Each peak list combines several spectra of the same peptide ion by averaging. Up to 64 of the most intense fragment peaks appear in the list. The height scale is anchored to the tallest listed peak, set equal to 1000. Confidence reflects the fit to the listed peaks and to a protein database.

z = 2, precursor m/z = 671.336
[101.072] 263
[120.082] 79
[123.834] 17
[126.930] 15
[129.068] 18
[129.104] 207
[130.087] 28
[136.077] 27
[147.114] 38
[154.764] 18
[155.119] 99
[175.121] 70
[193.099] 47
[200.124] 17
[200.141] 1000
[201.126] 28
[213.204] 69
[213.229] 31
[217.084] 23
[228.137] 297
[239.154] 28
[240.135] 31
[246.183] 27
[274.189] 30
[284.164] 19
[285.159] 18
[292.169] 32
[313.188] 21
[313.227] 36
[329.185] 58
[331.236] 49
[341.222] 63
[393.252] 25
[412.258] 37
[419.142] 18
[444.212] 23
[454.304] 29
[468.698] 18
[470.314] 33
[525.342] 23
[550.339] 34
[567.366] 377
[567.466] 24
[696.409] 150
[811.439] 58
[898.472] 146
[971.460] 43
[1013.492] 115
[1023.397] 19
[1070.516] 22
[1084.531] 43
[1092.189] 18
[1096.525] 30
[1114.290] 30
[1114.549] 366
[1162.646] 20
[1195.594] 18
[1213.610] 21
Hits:
1. (cam)-AVTDSDEPPVVR 99%
Modified residues: carbamidomethylation on the N-terminus | Molecular formula: C56H92N16O22 | Intensity explained: 69% | Bonds covered: 10 of 11 | From protein: Tryptophan--tRNA ligase (trpS, P00954) | Position in protein: 223-234 | Species: Escherichia coli
Ion assignments:
mz,ion
101.07,a1
129.07,b1
175.12,y1
200.14,a2
201.13,int VT
217.08,int TD
228.14,b2
274.19,y2
329.19,b3
393.25,int PPVV
419.14,int TDSD
444.21,b4
470.31,y4
550.34,y5-NH3
567.37,y5
696.41,y6
811.44,y7
898.47,y8
1013.49,y9
1114.55,y10
1213.61,y11

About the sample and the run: The sample material stems from Escherichia coli. Precursors were fragmented using HCD.